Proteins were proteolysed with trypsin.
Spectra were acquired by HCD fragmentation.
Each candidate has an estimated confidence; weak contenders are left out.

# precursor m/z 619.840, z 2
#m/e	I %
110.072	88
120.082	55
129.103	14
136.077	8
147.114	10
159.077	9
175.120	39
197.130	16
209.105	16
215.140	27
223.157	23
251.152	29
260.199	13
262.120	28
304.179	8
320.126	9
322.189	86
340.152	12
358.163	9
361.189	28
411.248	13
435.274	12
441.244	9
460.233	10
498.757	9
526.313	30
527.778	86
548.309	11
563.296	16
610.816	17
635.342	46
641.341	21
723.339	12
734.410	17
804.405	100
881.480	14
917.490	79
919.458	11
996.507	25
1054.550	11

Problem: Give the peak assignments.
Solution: y1 175.12; y4 526.31; y5 641.34; y6 804.41; y7 917.49; y8 1054.55; y8++ 527.78; y9++ 563.30; b3 322.19; b4 435.27; b3-H2O 304.18; TL-H2O internal 197.13; AH internal 209.11; TL internal 215.14; HL-CO internal 223.16; HL internal 251.15; imm H 110.07; imm Y 136.08

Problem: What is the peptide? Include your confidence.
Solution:
  LAHLYDTLHR | firm, 99%
Probable co-eluting peptide: ELDFVSHHVR/2 at m/z 619.82, with b3 358.16; y3 411.25; y4 548.31; y5 635.34; y6 734.41; y7 881.48; y8 996.51